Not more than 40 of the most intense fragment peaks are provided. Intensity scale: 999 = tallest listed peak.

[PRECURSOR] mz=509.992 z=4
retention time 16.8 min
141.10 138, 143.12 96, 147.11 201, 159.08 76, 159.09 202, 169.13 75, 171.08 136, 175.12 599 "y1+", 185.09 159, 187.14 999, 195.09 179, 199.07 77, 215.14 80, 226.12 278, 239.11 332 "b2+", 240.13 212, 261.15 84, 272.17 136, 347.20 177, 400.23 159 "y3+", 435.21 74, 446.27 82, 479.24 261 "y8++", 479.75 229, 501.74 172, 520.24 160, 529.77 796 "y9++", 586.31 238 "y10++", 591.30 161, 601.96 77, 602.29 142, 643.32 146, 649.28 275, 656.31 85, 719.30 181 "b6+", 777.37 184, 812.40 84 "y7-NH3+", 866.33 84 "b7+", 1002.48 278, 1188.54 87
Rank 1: THTTYDM[+15.9949]ITQSGREPQR
Confidence: good
PTMs: oxidation on M7
Formula: C83H133N27O31S
Calculated monoisotopic mass: 2035.9382 Da
Intensity explained: 33%
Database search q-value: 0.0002

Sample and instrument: Sample origin: Phaeodactylum tricornutum. The enzyme used for digestion was trypsin. Data were collected on Q Exactive Plus.